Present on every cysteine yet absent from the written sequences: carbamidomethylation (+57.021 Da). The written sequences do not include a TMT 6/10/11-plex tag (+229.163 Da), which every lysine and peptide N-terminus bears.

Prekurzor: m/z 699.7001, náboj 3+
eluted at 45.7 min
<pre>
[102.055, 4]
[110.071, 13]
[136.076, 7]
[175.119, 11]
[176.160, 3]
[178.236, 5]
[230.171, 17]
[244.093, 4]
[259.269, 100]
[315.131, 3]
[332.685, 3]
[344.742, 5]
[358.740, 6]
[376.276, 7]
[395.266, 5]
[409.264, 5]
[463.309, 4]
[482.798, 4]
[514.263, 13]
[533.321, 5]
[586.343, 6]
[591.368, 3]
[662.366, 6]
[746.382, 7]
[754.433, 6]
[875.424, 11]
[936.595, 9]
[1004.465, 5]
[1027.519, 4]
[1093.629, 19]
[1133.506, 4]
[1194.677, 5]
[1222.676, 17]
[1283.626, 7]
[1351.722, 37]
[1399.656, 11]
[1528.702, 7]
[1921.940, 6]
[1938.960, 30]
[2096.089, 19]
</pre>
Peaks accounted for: y1 +R 175.119, y6 746.382, y7 +E 875.424, y8 +E 1004.465, y9 +E 1133.506, b2^2 +KE 358.740, b3^2 +T 409.264, b4^2 +F 482.798, b5 +E 1093.629, b6 +E 1222.676, b7 +E 1351.722, a6 1194.677, imm E 102.055, cleaved tag 230.171
Match: KETFEEEINQSER [secure]
Elemental formula: C84[13C]8H147N21[15N]2O32
Calculated monoisotopic mass: 2096.0792 Da
Precursor error: -0.3 ppm
Intensity explained: 34%
Backbone bonds with an ion: 7 of 12
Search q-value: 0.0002
Source protein: Uncharacterized protein YebC (yebC, O34341)
Protein positions: 6-18
Protein's organism: Bacillus subtilis
Observed mass: 2096.078 Da
Order not fixed by the main ion series: K1-E2, I8-E12

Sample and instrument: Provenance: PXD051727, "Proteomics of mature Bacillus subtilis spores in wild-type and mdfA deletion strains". Origin (species): Bacillus subtilis PY79. The sample: strain: PY79; material: mature spores; extract: high pH reversed-phase peptide fraction; fraction: 1. Enzyme: trypsin. Instrument: Orbitrap Fusion.